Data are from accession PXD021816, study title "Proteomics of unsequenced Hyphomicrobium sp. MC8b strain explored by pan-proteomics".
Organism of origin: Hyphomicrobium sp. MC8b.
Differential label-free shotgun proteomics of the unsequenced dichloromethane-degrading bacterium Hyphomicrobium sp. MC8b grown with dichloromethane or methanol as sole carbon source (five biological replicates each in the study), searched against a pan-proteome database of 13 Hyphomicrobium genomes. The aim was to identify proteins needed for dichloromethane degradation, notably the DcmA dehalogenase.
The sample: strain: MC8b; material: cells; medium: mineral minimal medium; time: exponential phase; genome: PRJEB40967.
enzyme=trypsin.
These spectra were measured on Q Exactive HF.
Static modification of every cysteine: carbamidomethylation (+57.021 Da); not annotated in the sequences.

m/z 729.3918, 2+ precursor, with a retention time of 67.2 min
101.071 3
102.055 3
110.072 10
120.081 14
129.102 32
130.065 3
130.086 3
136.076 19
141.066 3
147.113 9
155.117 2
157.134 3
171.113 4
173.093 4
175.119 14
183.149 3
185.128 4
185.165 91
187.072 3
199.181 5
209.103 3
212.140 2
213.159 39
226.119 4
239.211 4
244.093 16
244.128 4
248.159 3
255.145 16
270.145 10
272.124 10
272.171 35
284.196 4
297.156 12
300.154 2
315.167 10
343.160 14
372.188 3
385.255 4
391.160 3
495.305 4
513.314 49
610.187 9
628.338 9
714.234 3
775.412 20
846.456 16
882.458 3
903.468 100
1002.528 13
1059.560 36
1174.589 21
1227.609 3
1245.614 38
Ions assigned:
| m/z | ion |
|---|---|
| 101.071 | immonium Q |
| 120.081 | immonium F |
| 157.134 | int. IA-CO |
| 175.119 | y1 |
| 185.128 | int. IA |
| 185.165 | a2 |
| 187.072 | int. AD |
| 213.159 | b2 |
| 244.093 | int. DQ |
| 255.145 | y2-NH3 |
| 272.124 | int. DGV |
| 272.171 | y2 |
| 284.196 | b3 |
| 300.154 | int. IAD |
| 343.160 | int. ADGV |
| 385.255 | y3 |
| 391.160 | int. FDQ |
| 495.305 | y4-H2O |
| 513.314 | y4 |
| 628.338 | y5 |
| 775.412 | y6 |
| 846.456 | y7 |
| 903.468 | y8 |
| 1002.528 | y9 |
| 1059.560 | y10 |
| 1174.589 | y11 |
| 1227.609 | y12-H2O |
| 1245.614 | y12 |
Putative peptide: VIADGVGAFDQIPR 99%
Mods: none
Formula: C65H104N18O20
Monoisotopic mass: 1456.7674 Da
Backbone bonds with an ion: 12 of 13
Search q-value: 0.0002
Observed mass: 1456.769 Da